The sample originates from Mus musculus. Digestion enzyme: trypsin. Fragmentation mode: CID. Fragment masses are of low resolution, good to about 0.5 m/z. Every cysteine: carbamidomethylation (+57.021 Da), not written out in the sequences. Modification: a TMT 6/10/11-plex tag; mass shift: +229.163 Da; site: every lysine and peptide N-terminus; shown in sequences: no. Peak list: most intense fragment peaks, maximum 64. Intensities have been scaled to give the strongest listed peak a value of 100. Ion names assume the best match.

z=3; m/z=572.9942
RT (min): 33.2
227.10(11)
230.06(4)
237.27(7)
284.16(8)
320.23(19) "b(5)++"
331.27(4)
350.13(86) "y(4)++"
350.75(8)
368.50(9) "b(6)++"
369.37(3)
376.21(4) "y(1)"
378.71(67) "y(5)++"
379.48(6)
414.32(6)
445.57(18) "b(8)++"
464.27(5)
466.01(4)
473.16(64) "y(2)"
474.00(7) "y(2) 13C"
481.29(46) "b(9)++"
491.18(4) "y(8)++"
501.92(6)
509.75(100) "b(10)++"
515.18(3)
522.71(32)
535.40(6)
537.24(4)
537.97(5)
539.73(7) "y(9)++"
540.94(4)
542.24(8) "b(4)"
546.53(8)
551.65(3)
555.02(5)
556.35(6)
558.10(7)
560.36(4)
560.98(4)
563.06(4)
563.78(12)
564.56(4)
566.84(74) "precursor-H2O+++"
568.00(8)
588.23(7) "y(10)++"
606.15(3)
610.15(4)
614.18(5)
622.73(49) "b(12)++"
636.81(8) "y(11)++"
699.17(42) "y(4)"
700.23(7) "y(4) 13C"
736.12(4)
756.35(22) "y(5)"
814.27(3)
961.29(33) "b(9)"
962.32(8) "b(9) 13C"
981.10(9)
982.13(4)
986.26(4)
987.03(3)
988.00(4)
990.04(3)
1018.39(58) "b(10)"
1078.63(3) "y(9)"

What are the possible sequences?
1) SAGPPPPGAGPEPK: 99%

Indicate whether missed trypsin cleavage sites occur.
None were missed.